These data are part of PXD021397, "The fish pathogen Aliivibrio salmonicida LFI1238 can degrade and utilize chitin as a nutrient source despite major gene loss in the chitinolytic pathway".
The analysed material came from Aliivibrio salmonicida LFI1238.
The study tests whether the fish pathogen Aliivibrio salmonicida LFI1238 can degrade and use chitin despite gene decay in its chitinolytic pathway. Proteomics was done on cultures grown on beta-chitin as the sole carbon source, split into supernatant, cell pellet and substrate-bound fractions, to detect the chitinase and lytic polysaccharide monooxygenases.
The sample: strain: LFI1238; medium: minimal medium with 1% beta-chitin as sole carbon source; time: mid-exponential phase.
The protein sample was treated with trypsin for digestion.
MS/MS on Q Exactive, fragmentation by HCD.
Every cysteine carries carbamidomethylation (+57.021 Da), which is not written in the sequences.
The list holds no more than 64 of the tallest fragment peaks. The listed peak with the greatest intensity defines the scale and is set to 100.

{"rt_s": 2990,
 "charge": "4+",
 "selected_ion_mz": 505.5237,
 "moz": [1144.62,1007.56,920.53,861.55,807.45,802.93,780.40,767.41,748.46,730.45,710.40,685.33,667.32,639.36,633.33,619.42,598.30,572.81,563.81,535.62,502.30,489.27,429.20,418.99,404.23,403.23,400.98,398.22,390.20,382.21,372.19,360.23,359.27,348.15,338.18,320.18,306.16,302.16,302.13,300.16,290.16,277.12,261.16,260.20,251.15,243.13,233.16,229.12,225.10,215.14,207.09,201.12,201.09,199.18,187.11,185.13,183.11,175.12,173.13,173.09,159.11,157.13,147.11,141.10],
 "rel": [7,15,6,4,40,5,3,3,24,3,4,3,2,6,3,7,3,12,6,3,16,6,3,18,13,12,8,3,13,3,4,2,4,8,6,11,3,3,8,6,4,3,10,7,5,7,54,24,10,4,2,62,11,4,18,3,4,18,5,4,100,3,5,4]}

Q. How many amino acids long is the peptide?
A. 18 residues long.

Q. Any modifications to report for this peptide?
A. No, nothing to report.

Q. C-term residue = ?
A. Arginine (R).

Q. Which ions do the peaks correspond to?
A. 159.11 is a2, 201.12 is internal SI, 807.45 is y7, 229.12 is internal DL, 175.12 is y1, 187.11 is b2, 502.30 is y4, 1007.56 is y9, 404.23 is y7++, 572.81 is y10++, 403.23 is y3, 201.09 is internal AE, 320.18 is y5++, 225.10 is internal HS, 348.15 is internal AEF, 302.13 is b3, 1144.62 is y10, 563.81 is y10-H2O++, 300.16 is internal DLA, 639.36 is y5, 338.18 is internal IHS, 920.53 is y8, 251.15 is internal IH, 802.93 is y14++, 173.13 is internal SI-CO, 183.11 is internal SI-H2O, 173.09 is internal AE-CO, 710.40 is y6, 306.16 is internal PAH, 382.21 is y10+++, 157.13 is internal LA-CO, 535.62 is y14+++, 767.41 is y13++, 185.13 is internal LA, 633.33 is internal PAHVLD, 398.22 is internal FIH, 277.12 is internal EF, 429.20 is internal DLAE, 207.09 is internal HS-H2O

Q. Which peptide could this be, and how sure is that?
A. SVDLAEFIHSIPAHVLDR
Match confidence: almost certain, 99%
Runners-up: nothing close
Further peaks fit a co-eluting peptide: FIEIFVLK, 2+, precursor 504.81. Ions: 147.11 is y1, 260.20 is y2, 261.16 is b2, 359.27 is y3, 390.20 is b3, 619.42 is y5, 748.46 is y6, 861.55 is y7